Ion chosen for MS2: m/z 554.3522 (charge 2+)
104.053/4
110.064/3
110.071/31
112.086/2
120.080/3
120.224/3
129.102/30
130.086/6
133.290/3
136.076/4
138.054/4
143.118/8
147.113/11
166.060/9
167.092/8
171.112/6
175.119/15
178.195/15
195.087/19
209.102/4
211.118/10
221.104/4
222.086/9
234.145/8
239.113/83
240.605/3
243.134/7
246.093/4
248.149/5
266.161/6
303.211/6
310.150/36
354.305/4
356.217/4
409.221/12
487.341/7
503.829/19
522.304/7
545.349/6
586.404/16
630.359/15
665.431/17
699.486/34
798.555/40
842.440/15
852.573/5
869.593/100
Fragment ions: 110.071 -> imm H, 112.086 -> imm R-NH3, 143.118 -> internal-AV-CO, 171.112 -> internal-AV, 175.119 -> y1, 209.102 -> internal-HA, 211.118 -> a2, 221.104 -> b2-H2O, 239.113 -> b2, 303.211 -> y2, 310.150 -> b3, 409.221 -> b4, 487.341 -> y4, 503.829 -> y9++, 522.304 -> b5, 545.349 -> prec-H2O++, 586.404 -> y5, 699.486 -> y6, 798.555 -> y7, 852.573 -> y8-NH3, 869.593 -> y8
First choice: THAVLVALKR
Estimated confidence: 99%
Modified residues: none; Calculated mass: 1106.6924 Da; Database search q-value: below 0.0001; Stretches of unproven order: A7-L8

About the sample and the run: The sample was obtained from Homo sapiens. Experimental condition: material: retinal pigment epithelium, organelle-enriched fraction; clinical group: early AMD (Minnesota Grading System stage 2). Cleaved with trypsin. Spectra were acquired on Orbitrap Fusion Lumos.